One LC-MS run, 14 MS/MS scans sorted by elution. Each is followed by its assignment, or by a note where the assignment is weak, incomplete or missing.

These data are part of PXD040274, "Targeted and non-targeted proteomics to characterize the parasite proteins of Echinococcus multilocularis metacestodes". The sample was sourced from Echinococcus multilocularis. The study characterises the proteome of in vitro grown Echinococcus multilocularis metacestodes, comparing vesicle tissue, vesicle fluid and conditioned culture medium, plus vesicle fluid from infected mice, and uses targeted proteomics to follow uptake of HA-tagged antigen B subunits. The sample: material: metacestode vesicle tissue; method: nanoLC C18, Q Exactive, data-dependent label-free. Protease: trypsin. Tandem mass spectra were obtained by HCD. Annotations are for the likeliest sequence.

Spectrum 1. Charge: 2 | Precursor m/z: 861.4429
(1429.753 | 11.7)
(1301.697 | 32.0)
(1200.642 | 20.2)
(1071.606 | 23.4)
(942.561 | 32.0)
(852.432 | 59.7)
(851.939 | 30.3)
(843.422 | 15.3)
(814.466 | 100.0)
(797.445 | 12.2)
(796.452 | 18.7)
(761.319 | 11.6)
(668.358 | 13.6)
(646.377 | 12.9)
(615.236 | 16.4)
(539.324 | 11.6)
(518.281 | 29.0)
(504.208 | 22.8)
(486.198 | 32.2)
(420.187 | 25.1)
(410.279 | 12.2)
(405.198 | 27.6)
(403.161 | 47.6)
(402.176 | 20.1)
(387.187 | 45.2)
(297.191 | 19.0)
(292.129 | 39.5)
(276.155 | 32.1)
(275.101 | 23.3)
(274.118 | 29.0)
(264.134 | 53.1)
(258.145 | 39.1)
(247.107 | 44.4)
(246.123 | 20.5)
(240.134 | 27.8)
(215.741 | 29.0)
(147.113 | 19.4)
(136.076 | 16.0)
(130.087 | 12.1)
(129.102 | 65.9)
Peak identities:
| m/z | ion |
|---|---|
| 129.102 | y1-H2O |
| 130.087 | y1-NH3 |
| 136.076 | Imm-Y |
| 147.113 | y1 |
| 258.145 | y2-H2O |
| 264.134 | a2 |
| 274.118 | b2-H2O |
| 275.101 | b2-NH3 |
| 276.155 | y2 |
| 292.129 | b2 |
| 297.191 | int KPA |
| 387.187 | y3-H2O |
| 402.176 | b3-H2O |
| 403.161 | b3-NH3 |
| 405.198 | y3 |
| 410.279 | int PAKI |
| 420.187 | b3 |
| 504.208 | b4-NH3 |
| 518.281 | y4 |
| 646.377 | y5 |
| 668.358 | int PAKIEE |
| 796.452 | y7-H2O |
| 797.445 | y7-NH3 |
| 814.466 | y7 |
| 851.939 | parent-H2O^2 |
| 852.432 | parent-NH3^2 |
| 942.561 | y8 |
| 1071.606 | y9 |
| 1200.642 | y10 |
| 1301.697 | y11 |
| 1429.753 | y12 |
Possible identities:
1) QYQTEEKPAKIEEK with an M+1 precursor (very high, 99%)
Formula: C75H121N19O27; Theoretical neutral mass: 1719.8679 Da; Protein: Alpha actinin sarcomeric (EmuJ_000856100, A0A068Y8Y2); Location: 331-344; Neutral mass: 1720.871 Da (M+1 peak)

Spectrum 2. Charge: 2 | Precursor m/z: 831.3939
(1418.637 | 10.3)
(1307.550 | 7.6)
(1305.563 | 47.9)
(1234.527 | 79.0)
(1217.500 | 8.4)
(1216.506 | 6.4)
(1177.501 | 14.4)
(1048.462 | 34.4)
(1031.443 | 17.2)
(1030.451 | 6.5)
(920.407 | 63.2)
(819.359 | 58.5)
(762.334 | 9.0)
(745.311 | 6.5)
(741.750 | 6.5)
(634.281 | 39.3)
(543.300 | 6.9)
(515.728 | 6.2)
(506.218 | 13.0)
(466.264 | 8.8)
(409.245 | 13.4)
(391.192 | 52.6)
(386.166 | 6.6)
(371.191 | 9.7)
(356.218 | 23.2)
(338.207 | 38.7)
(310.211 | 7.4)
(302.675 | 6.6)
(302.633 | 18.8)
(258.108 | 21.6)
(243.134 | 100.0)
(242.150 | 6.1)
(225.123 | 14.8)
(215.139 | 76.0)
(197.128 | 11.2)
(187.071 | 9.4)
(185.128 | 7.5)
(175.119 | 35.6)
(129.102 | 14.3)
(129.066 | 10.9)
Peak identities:
| m/z | ion |
|---|---|
| 129.066 | int AG |
| 175.119 | y1 |
| 185.128 | int LA |
| 187.071 | int GE |
| 215.139 | a2 |
| 225.123 | b2-H2O |
| 242.150 | int LAG |
| 243.134 | b2 |
| 258.108 | int EQ |
| 338.207 | b3-H2O |
| 356.218 | b3 |
| 371.191 | int LAGE |
| 386.166 | int AGEQ |
| 391.192 | y3 |
| 409.245 | b4-H2O |
| 466.264 | b5-H2O |
| 506.218 | y4 |
| 515.728 | y10-H2O^2 |
| 634.281 | y6 |
| 745.311 | y7-NH3 |
| 762.334 | y7 |
| 819.359 | y8 |
| 920.407 | y9 |
| 1030.451 | y10-H2O |
| 1031.443 | y10-NH3 |
| 1048.462 | y10 |
| 1177.501 | y11 |
| 1216.506 | y12-H2O |
| 1217.500 | y12-NH3 |
| 1234.527 | y12 |
| 1305.563 | y13 |
| 1418.637 | y14 |
Possible identities:
1) ELLAGEQTGQGADSER with an M+1 precursor (very high, 99%)
Formula: C66H109N21O29; Theoretical neutral mass: 1659.7700 Da; Protein: Ankyrin 23:unc44 (EmuJ_000467200, A0A068XYE0); Location: 1521-1536; Neutral mass: 1660.773 Da (M+1 peak)

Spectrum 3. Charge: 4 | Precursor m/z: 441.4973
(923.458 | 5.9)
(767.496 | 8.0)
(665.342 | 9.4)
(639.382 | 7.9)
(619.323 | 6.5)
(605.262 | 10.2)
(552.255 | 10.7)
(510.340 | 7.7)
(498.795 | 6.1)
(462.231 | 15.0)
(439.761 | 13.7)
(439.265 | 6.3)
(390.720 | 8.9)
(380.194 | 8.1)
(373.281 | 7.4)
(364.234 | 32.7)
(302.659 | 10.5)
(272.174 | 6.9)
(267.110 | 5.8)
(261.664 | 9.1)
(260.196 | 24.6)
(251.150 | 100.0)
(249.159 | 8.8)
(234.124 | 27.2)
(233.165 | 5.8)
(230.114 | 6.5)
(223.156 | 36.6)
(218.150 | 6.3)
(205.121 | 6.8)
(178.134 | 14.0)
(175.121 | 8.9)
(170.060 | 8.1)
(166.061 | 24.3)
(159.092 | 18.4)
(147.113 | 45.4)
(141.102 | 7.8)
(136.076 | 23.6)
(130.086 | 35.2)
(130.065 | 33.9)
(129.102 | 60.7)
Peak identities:
| m/z | ion |
|---|---|
| 129.102 | y1-H2O |
| 130.086 | y1-NH3 |
| 147.113 | y1 |
| 159.092 | Imm-W |
| 223.156 | a2 |
| 230.114 | int TQ |
| 251.150 | b2 |
| 260.196 | y2 |
| 267.110 | int EH |
| 364.234 | b3 |
| 373.281 | y3 |
| 380.194 | int EHI |
| 439.265 | y7-H2O^2 |
| 439.761 | y7-NH3^2 |
| 498.795 | y8^2 |
| 510.340 | y4 |
| 552.255 | int HIWD |
| 639.382 | y5 |
| 665.342 | b5 |
Possible identities:
1) LHIWDTTQKEHILK with an M+1 precursor (very high, 99%)
Formula: C81H128N22O22; Theoretical neutral mass: 1760.9574 Da; Protein: Actin interacting protein 1 (EmuJ_000994400, A0A068YBR6); Location: 82-95; Neutral mass: 1761.960 Da (M+1 peak)

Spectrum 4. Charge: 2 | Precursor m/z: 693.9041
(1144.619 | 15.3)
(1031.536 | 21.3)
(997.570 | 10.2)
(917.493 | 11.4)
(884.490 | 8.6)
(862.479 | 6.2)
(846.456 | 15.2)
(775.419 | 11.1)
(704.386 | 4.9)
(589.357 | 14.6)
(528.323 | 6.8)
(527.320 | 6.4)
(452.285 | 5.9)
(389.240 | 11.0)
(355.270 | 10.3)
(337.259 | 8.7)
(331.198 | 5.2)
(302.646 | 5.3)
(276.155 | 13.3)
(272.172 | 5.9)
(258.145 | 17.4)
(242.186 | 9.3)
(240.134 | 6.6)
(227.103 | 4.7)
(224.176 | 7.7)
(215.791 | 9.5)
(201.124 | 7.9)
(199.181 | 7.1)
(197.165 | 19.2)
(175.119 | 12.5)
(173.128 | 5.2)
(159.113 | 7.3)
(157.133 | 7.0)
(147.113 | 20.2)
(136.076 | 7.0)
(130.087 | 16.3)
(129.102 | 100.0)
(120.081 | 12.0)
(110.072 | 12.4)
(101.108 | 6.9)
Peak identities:
| m/z | ion |
|---|---|
| 101.108 | a1 |
| 129.102 | y1-H2O |
| 130.087 | y1-NH3 |
| 147.113 | y1 |
| 173.128 | int SL-CO |
| 201.124 | int SL |
| 224.176 | b2-H2O |
| 242.186 | b2 |
| 258.145 | y2-H2O |
| 276.155 | y2 |
| 337.259 | b3-H2O |
| 355.270 | b3 |
| 389.240 | y3 |
| 452.285 | b4-NH3 |
| 589.357 | y5 |
| 704.386 | y6 |
| 775.419 | y7 |
| 846.456 | y8 |
| 884.490 | b9 |
| 917.493 | y9 |
| 997.570 | b10 |
| 1031.536 | y10 |
| 1144.619 | y11 |
Possible identities:
1) KLINAAADSLLEK with an M+1 precursor (very high, 99%)
Formula: C61H108N16O20; Theoretical neutral mass: 1384.7926 Da; Protein: NEDD8-activating enzyme E1 regulatory subunit (EmuJ_000928200, A0A068YAQ6); Location: 238-250; Neutral mass: 1385.794 Da (M+1 peak)

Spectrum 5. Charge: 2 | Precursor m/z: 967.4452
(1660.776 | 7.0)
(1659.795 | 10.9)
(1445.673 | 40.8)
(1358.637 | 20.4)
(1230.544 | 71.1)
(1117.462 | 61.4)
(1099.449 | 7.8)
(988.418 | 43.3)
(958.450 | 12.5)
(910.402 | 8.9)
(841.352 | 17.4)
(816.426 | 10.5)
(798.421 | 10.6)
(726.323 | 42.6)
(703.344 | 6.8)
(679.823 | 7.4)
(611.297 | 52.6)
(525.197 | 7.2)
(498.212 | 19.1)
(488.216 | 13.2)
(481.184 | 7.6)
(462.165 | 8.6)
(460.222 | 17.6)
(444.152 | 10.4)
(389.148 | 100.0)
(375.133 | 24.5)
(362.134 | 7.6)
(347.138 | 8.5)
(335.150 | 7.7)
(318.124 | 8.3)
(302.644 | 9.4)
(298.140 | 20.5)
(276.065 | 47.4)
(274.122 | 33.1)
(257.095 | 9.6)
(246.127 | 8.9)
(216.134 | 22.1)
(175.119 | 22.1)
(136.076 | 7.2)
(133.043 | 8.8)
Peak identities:
| m/z | ion |
|---|---|
| 133.043 | Imm-C(cam) |
| 136.076 | Imm-Y |
| 175.119 | y1 |
| 216.134 | int SK |
| 246.127 | a2 |
| 274.122 | b2 |
| 276.065 | int C(cam)D |
| 318.124 | y2-NH3 |
| 335.150 | y2 |
| 375.133 | int C(cam)DV |
| 389.148 | b3 |
| 460.222 | a4 |
| 462.165 | int C(cam)DVS |
| 481.184 | y3-NH3 |
| 488.216 | b4 |
| 498.212 | y3 |
| 611.297 | y4 |
| 679.823 | y10^2 |
| 703.344 | b6 |
| 726.323 | y5 |
| 798.421 | b7-H2O |
| 816.426 | b7 |
| 841.352 | y6 |
| 910.402 | y14^2 |
| 988.418 | y7 |
| 1099.449 | y8-H2O |
| 1117.462 | y8 |
| 1230.544 | y9 |
| 1358.637 | y10 |
| 1445.673 | y11 |
Possible identities:
1) IC(cam)DVSKLEFDDIYC(cam)R with an M+1 precursor (very high, 99%)
Formula: C83H129N21O28S2; Theoretical neutral mass: 1931.8757 Da; Protein: arginine--tRNA ligase (EmuJ_000348100, A0A068XVN0); Location: 312-326; Neutral mass: 1932.876 Da (M+1 peak)

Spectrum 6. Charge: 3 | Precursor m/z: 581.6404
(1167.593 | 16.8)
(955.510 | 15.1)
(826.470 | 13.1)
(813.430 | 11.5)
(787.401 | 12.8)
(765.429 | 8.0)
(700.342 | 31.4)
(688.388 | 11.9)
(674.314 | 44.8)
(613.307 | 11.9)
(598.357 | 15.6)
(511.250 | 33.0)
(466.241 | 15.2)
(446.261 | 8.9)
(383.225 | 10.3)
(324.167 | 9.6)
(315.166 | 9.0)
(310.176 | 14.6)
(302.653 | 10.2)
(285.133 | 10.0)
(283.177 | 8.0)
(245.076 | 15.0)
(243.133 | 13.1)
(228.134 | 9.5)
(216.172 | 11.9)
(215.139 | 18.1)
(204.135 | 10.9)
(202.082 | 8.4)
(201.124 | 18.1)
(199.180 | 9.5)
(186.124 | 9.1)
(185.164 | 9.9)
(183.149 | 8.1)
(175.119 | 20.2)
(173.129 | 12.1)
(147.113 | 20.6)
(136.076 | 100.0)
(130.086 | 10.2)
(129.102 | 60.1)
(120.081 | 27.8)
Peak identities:
| m/z | ion |
|---|---|
| 129.102 | y1-H2O |
| 130.086 | y1-NH3 |
| 136.076 | Imm-Y |
| 147.113 | y1 |
| 310.176 | y2 |
| 511.250 | y4 |
| 598.357 | b5 |
| 674.314 | y5 |
| 787.401 | y6 |
| 826.470 | b7 |
| 955.510 | b8 |
Possible identities:
1) KLVQEIDELYSNYK with an M+1 precursor (very high, 99%)
Formula: C79H124N18O26; Theoretical neutral mass: 1740.8934 Da; Protein: Atlastin 2 (EmuJ_000707700, A0A068Y8H2); Location: 398-411; Neutral mass: 1741.899 Da (M+1 peak)

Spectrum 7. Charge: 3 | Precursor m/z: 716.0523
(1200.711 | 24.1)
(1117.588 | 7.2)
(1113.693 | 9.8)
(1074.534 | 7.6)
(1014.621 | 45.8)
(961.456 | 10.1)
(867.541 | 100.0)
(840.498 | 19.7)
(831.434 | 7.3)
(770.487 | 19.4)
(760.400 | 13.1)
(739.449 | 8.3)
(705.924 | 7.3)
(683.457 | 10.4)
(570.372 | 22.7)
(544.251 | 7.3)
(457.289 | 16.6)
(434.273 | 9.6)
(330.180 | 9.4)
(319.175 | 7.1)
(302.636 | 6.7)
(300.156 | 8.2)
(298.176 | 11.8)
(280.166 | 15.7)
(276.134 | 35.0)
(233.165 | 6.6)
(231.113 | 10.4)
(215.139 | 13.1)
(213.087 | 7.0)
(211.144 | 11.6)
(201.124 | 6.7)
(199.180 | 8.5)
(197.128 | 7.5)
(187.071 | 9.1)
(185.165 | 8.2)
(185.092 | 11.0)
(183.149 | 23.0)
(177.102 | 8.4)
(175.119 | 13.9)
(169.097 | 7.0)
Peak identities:
| m/z | ion |
|---|---|
| 183.149 | int PI-CO |
| 185.092 | int SP |
| 187.071 | int GE |
| 201.124 | int IS |
| 211.144 | int PI |
| 276.134 | b3 |
| 280.166 | int SPI-H2O |
| 298.176 | int SPI |
| 434.273 | y8^2 |
| 457.289 | y4 |
| 570.372 | y5 |
| 683.457 | y6 |
| 705.924 | y13^2 |
| 770.487 | y7 |
| 867.541 | y8 |
| 1200.711 | y11 |
Possible identities:
1) AGFAGEDSPISVFPSIIGRPK with an M+1 precursor (very high, 99%)
Formula: C98H153N25O29; Theoretical neutral mass: 2144.1266 Da; Protein: Actin (EmuJ_000916000, A0A068YDZ6); Location: 18-38; Neutral mass: 2145.135 Da (M+1 peak)

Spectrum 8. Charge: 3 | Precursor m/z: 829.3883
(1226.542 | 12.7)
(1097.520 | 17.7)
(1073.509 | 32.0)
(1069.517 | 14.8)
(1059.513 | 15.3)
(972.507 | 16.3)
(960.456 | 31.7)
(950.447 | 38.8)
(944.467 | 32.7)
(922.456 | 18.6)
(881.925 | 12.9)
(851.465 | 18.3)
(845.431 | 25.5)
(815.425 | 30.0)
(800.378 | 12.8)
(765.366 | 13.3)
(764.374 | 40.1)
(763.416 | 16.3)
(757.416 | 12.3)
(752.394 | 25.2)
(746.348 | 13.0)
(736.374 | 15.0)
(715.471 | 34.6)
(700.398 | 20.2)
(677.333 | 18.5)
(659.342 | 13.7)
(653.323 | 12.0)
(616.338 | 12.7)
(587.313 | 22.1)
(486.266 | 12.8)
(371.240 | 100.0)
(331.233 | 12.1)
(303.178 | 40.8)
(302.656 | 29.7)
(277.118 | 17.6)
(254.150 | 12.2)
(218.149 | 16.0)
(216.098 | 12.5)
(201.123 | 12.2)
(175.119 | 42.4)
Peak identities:
| m/z | ion |
|---|---|
| 175.119 | y1 |
| 277.118 | int FE |
| 371.240 | y3 |
| 486.266 | y4 |
| 587.313 | y5 |
| 677.333 | b6 |
| 700.398 | y6 |
| 736.374 | a7 |
| 764.374 | b7 |
| 815.425 | y7 |
| 922.456 | a8 |
| 944.467 | y8 |
| 950.447 | b8 |
| 1069.517 | a9 |
| 1073.509 | y9 |
| 1097.520 | b9 |
Possible identities:
1) RASTFNSWFENAEEDLTDPVR with an M+2 precursor (very high, 99%)
Formula: C108H158N30O38; Theoretical neutral mass: 2483.1353 Da; Protein: Spectrin alpha actinin (EmuJ_000151600, A0A087VZH0); Location: 2062-2082; Neutral mass: 2485.143 Da (M+2 peak)

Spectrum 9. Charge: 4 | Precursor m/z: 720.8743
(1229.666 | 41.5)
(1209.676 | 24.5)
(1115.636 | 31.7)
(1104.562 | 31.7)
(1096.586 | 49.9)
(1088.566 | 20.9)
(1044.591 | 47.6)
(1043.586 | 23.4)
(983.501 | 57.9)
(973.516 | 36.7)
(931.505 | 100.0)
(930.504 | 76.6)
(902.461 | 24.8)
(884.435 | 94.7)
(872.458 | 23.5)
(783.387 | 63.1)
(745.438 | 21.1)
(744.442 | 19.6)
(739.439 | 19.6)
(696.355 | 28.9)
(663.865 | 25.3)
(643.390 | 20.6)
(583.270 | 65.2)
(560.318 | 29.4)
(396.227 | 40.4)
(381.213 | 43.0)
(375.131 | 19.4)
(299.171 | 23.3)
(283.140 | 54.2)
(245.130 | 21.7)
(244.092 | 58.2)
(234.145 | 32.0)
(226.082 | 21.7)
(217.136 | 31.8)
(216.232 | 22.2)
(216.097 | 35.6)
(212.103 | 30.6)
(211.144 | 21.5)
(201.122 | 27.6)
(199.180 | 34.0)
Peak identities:
| m/z | ion |
|---|---|
| 234.145 | y2 |
| 299.171 | b3 |
| 375.131 | int NEM |
| 381.213 | y3 |
| 583.270 | y5 |
| 696.355 | y6 |
| 783.387 | y7 |
| 872.458 | y16-H2O^2 |
| 884.435 | y8 |
| 983.501 | y9 |
| 1096.586 | y10 |
| 1209.676 | y11 |
Possible identities:
1) AINEMNNFALDKAHTLLVTSLSDFSK with an M+1 precursor (high, 85%)
Formula: C127H203N33O41S; Theoretical neutral mass: 2878.4535 Da; Protein: Eukaryotic translation initiation factor 3 subunit B (EmuJ_000445000, A0A068Y295); Location: 88-113; Neutral mass: 2879.468 Da (M+1 peak)

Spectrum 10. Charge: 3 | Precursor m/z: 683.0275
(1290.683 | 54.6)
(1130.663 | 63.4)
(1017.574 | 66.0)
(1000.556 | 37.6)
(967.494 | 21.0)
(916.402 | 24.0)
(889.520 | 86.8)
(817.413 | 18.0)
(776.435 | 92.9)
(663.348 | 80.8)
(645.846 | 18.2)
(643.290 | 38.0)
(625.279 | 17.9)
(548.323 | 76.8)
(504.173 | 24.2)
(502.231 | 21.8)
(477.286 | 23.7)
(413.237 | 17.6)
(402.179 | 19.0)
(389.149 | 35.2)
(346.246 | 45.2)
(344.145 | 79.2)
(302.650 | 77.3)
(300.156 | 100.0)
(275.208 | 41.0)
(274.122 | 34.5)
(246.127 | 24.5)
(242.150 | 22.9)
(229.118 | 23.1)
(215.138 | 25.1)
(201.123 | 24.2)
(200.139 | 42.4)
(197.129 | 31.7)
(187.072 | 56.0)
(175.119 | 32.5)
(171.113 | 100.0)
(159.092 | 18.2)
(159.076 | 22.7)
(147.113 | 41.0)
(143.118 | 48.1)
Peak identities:
| m/z | ion |
|---|---|
| 143.118 | a2 |
| 147.113 | y1 |
| 159.076 | int GE-CO |
| 171.113 | b2 |
| 187.072 | int GE |
| 200.139 | int AK |
| 201.123 | int LD-CO |
| 229.118 | int LD |
| 242.150 | int LQ |
| 246.127 | int LC(cam)-CO |
| 274.122 | int LC(cam) |
| 275.208 | y2 |
| 300.156 | b3 |
| 344.145 | int LDD |
| 346.246 | y3 |
| 389.149 | int DLC(cam) |
| 402.179 | int C(cam)LQ |
| 413.237 | b4 |
| 477.286 | y4 |
| 502.231 | int DLC(cam)L |
| 504.173 | int DDLC(cam) |
| 548.323 | y5 |
| 625.279 | b6-H2O |
| 643.290 | b6 |
| 645.846 | y11^2 |
| 663.348 | y6 |
| 776.435 | y7 |
| 817.413 | y14^2 |
| 889.520 | y8 |
| 916.402 | b8 |
| 1000.556 | y9-NH3 |
| 1017.574 | y9 |
| 1130.663 | y10 |
| 1290.683 | y11 |
Possible identities:
1) IGELDDLC(cam)LQLLDAMAKK with an M+1 precursor (very high, 99%)
Formula: C88H152N22O29S2; Theoretical neutral mass: 2045.0537 Da; Protein: Spectrin alpha actinin (EmuJ_000151600, A0A087VZH0); Location: 669-686; Neutral mass: 2046.061 Da (M+1 peak)

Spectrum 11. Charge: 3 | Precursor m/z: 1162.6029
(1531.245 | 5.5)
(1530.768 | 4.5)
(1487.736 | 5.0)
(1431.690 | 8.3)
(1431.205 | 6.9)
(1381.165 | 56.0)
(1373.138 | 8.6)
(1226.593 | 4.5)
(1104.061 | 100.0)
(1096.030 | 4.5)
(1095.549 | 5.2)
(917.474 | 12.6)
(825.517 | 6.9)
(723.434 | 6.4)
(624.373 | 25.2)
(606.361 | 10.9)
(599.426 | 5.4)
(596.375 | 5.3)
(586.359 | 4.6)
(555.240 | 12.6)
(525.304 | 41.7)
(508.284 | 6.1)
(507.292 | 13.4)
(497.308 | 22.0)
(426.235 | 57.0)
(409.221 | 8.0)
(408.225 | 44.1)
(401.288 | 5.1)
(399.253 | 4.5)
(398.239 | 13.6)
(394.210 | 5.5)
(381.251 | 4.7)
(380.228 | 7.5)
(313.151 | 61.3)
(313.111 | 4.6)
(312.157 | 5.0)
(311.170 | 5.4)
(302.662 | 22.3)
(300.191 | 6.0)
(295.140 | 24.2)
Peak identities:
| m/z | ion |
|---|---|
| 295.140 | int PQS-H2O |
| 300.191 | int SLV |
| 311.170 | int VPGG |
| 313.151 | int PQS |
| 401.288 | y3 |
| 426.235 | int PQSL |
| 525.304 | int PQSLV |
| 555.240 | int PGGVED |
| 596.375 | a6 |
| 599.426 | y5 |
| 606.361 | b6-H2O |
| 624.373 | b6 |
| 723.434 | b7 |
| 825.517 | y7 |
| 917.474 | y15^2 |
| 1095.549 | y18-NH3^2 |
| 1104.061 | y18^2 |
| 1381.165 | y24^2 |
| 1530.768 | y27^2 |
Possible identities:
1) VVPQSLVPGGVEDPFEGLNC(cam)FTC(cam)RPEVVLLR with an M+2 precursor (high, 90%)
Formula: C155H247N41O46S2; Theoretical neutral mass: 3482.7690 Da; Protein: dihydropyrimidinase (EmuJ_000953200, A0A068YI05); Location: 420-450; Neutral mass: 3484.787 Da (M+2 peak)

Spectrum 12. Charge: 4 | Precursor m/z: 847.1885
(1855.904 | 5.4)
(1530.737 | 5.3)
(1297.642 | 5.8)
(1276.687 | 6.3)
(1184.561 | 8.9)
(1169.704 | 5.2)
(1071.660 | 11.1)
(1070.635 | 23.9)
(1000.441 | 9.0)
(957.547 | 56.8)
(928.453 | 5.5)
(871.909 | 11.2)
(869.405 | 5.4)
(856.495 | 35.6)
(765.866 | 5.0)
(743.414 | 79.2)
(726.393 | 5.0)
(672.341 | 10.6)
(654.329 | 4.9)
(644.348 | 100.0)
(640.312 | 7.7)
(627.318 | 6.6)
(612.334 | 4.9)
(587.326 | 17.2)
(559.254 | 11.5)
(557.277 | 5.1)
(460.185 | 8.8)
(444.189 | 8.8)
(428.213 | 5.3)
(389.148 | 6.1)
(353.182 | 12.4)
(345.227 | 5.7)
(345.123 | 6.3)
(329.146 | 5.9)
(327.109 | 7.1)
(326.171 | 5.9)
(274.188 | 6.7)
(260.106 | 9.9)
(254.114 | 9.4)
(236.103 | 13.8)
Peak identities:
| m/z | ion |
|---|---|
| 260.106 | b3 |
| 274.188 | y2 |
| 326.171 | int PDL |
| 327.109 | int PSC(cam)-H2O |
| 329.146 | int GAEA |
| 345.123 | int PSC(cam) |
| 345.227 | y3 |
| 389.148 | b4 |
| 444.189 | int PSC(cam)V |
| 460.185 | b5 |
| 557.277 | int PSC(cam)VI |
| 559.254 | b6 |
| 587.326 | y5 |
| 627.318 | y6-NH3 |
| 644.348 | y6 |
| 654.329 | b7-H2O |
| 672.341 | b7 |
| 726.393 | y7-NH3 |
| 743.414 | y7 |
| 856.495 | y8 |
| 957.547 | y9 |
| 1070.635 | y10 |
| 1169.704 | y11 |
Possible identities:
1) MGAEAVLALM(ox)DADKNPDLPSC(cam)VITLVGNQAVR with an M+1 precursor (moderate, 70%)
2) MGAEAVLALMDADKNPDLP(ox)SC(cam)VITLVGNQAVR with an M+1 precursor (very low, 10%)
3) MGAEAVLALM(ox)DADKN(deam)PDLPSC(cam)VITLVGNQAVR (very low, 5%)
Protein: ATP-dependent 6-phosphofructokinase (EmuJ_001128600, A0A068YG69); Location: 354-385; Neutral mass: 3384.725 Da (M+1 peak)

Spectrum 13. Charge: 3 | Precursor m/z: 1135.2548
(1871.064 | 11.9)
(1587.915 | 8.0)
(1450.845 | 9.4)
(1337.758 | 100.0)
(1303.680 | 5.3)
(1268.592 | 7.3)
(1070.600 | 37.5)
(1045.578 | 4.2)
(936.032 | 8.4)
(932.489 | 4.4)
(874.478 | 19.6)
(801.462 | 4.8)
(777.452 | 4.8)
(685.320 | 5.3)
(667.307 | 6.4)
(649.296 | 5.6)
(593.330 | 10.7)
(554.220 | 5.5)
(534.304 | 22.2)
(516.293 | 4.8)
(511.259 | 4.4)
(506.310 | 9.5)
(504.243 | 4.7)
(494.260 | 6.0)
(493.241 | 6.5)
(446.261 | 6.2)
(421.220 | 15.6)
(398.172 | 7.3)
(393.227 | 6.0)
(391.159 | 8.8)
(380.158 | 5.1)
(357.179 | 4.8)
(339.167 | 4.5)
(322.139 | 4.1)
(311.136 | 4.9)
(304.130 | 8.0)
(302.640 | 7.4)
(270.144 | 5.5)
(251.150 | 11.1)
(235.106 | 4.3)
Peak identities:
| m/z | ion |
|---|---|
| 235.106 | int SF |
| 251.150 | int HL |
| 270.144 | b3-H2O |
| 304.130 | int SSF-H2O |
| 322.139 | int SSF |
| 357.179 | b4-H2O |
| 380.158 | int SFY-H2O |
| 398.172 | int SFY |
| 421.220 | int PSVH |
| 504.243 | b5-H2O |
| 511.259 | int SFYL |
| 534.304 | int PSVHL |
| 667.307 | b6-H2O |
| 685.320 | b6 |
| 874.478 | y7 |
| 936.032 | y17^2 |
| 1070.600 | y9 |
| 1337.758 | y12 |
| 1450.845 | y13 |
| 1587.915 | y14 |
| 1871.064 | y17 |
Possible identities:
1) LSSSFYLSEC(cam)SASIPSVHLPGLPVPVNEIFR with an M+1 precursor (low, 60%)
Neutral mass: 3402.743 Da (M+1 peak)

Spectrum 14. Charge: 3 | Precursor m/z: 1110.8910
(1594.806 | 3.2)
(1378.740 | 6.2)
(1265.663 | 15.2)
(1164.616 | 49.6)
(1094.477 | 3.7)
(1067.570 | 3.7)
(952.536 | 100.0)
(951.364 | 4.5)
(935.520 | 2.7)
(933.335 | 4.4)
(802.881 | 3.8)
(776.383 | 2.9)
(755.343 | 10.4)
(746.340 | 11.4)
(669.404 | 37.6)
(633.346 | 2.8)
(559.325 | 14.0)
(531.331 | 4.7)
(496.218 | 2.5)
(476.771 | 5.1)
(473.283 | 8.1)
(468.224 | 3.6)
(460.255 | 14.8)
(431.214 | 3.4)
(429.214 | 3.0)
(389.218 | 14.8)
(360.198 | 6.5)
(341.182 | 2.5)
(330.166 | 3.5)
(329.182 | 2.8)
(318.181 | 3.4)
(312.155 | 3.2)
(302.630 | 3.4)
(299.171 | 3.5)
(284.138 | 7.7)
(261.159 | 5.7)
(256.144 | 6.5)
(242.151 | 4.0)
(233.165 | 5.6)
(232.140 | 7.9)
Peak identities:
| m/z | ion |
|---|---|
| 232.140 | y2 |
| 233.165 | a2 |
| 242.151 | int LQ |
| 256.144 | int PW-CO |
| 261.159 | b2 |
| 284.138 | int PW |
| 299.171 | int QAV |
| 312.155 | int LSE-H2O |
| 329.182 | int LNT |
| 330.166 | int LSE |
| 360.198 | y3 |
| 389.218 | b3 |
| 431.214 | int SELT |
| 460.255 | b4 |
| 473.283 | y4 |
| 476.771 | y8^2 |
| 496.218 | int PDPW |
| 531.331 | a5 |
| 559.325 | b5 |
| 669.404 | y6 |
| 776.383 | b7 |
| 952.536 | y8 |
| 1067.570 | y9 |
| 1094.477 | b10 |
| 1164.616 | y10 |
| 1265.663 | y11 |
| 1378.740 | y12 |
| 1594.806 | y14 |
Possible identities:
1) FLQAVGC(cam)C(cam)SASLNTLLSELTPDPWPVLQGR with an M+1 precursor (high, 90%)
2) FLQAVGC(cam)C(cam)SASLN(deam)TLLSELTPDPWPVLQGR (very low, 10%)
The extra dalton could be deamidation or an isotope peak.
Formula: C147H233N39O45S2; Theoretical neutral mass: 3328.6584 Da; Protein: Protein transport protein SEC23 (EmuJ_000529300, A0A068Y4C2); Location: 231-260; Neutral mass: 3329.651 Da (M+1 peak)